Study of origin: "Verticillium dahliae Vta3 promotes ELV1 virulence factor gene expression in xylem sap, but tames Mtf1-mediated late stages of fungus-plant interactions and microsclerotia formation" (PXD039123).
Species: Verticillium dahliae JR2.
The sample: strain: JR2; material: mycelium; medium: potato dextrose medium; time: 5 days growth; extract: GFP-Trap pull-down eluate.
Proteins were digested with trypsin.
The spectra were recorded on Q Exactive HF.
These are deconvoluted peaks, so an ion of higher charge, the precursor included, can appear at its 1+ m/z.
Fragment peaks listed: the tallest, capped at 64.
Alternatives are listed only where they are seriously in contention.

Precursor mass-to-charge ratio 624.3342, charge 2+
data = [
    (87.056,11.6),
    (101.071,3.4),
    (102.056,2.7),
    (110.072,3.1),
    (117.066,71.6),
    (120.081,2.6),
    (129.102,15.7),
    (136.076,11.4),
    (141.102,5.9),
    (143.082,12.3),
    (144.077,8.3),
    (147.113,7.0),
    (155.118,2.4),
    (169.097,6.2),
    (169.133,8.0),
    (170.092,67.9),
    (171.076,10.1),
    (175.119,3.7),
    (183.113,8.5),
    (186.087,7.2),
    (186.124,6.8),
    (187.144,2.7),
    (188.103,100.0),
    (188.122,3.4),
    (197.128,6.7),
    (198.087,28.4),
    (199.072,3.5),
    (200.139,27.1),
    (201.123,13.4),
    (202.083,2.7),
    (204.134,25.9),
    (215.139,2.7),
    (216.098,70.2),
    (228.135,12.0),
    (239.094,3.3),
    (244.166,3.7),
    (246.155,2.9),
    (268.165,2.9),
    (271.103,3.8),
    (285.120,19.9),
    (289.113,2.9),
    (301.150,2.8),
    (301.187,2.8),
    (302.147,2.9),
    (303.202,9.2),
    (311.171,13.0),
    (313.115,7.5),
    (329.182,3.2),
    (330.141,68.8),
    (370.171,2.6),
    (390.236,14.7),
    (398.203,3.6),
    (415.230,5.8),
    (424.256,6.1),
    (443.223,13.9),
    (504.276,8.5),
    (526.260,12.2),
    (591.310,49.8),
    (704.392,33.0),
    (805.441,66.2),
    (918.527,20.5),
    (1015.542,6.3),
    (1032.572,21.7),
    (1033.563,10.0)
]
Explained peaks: 147.113 y1, 204.134 y2, 303.202 y3, 390.236 y4, 504.276 y5, 591.310 y6, 704.392 y7, 805.441 y8, 918.527 y9, 1032.572 y10, 216.098 b2, 330.141 b3, 443.223 b4, 129.102 y1-H2O, 186.124 y2-H2O, 1015.542 y10-NH3, 198.087 b2-H2O, 313.115 b3-NH3, 526.260 b5-H2O, 117.066 a1, 188.103 a2, 302.147 a3, 415.230 a4, 183.113 IS-H2O internal, 186.087 AN internal, 187.144 IT-CO internal, 197.128 IT-H2O internal, 200.139 NI-CO internal, 201.123 IS internal, 202.083 SN internal, 215.139 IT internal, 228.135 NI internal, 271.103 SNS-H2O internal, 289.113 SNS internal, 301.150 NSV internal, 311.171 NIT-H2O internal, 329.182 NIT internal, 87.056 imm N
Proposed sequence: [Carbamidomethyl]-SANITISNSVGK
Match probability: 70%